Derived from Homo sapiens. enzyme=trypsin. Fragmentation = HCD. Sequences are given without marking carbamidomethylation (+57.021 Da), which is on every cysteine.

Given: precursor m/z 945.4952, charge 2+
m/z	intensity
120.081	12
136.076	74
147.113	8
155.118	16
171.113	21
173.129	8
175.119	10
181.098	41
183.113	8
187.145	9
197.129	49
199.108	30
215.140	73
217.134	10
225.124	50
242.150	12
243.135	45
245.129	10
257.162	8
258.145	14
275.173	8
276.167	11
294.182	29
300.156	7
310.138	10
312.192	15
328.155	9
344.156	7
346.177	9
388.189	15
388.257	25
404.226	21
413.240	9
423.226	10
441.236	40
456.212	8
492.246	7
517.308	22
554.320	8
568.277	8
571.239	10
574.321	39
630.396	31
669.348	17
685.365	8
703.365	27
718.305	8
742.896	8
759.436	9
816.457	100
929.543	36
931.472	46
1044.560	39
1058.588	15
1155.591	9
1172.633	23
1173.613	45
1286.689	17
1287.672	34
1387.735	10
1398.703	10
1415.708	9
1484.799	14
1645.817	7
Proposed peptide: [Acetyl]-SIYPTLEIDIEGELQK (prob. 99%)
PTMs: acetylation on the N-terminus
Chemical formula: C85H136N18O30
Precursor error: +4.7 ppm
Bond coverage: 13 of 15
Taxon: Homo sapiens
Stretches of unproven order: S1-I2, G12-E13
Assignments: {"y7": 816.457, "immonium Y": 136.076, "a2": 215.140, "b2-H2O": 225.124, "y8": 931.472, "y10": 1173.613, "b2": 243.135, "int PT-H2O": 181.098, "int PTLE": 441.236, "y9": 1044.560, "y5": 574.321, "int PT": 199.108, "int PTL-H2O": 294.182, "y6": 703.365, "y3": 388.257, "int PT-CO": 171.113, "int PTLEID": 669.348, "y11": 1286.689, "int PTL": 312.192, "b3-H2O": 388.189, "y2-NH3": 258.145, "y13": 1484.799, "int LQ": 242.150, "y12": 1387.735, "y10-H2O": 1155.591, "y2-H2O": 257.162, "int PTLEI": 554.320, "y13++": 742.896, "y1": 147.113, "y2": 275.173, "int IEG": 300.156}
Likely interfering peptide: FPTEQDNEIGELLQTR, charge 2, m/z 945.46; its peaks: y1 175.119, b2 245.129, y2 276.167, b3 346.177, y3 404.226, y4 517.308, y5 630.396, b6 718.305, y6 759.436, y8 929.543, y9 1058.588, y10 1172.633, y14 1645.817